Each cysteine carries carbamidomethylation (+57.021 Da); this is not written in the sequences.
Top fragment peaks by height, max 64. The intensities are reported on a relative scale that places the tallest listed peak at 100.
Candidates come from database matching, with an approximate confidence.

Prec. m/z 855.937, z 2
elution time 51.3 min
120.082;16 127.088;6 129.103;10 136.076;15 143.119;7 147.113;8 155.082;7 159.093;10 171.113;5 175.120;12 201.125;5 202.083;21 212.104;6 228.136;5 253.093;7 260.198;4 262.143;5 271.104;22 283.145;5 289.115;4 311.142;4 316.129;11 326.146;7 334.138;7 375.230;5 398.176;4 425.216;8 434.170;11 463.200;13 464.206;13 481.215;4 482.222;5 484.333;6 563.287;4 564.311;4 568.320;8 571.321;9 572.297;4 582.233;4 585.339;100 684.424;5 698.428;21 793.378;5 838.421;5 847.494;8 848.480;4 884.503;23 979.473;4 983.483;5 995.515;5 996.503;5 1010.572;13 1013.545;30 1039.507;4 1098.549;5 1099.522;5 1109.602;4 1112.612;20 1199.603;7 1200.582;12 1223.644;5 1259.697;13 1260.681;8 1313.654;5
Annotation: nothing assigned
Rank 1: unknown
Neutral mass: 1709.859 Da

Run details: Species: Homo sapiens. Sample conditions: material: kidney biopsy, formalin-fixed paraffin-embedded; clinical group: focal segmental glomerulosclerosis (children). The peptides come from proteins digested with trypsin. The mass spectrometer used was Q Exactive HF, with HCD as the fragmentation method.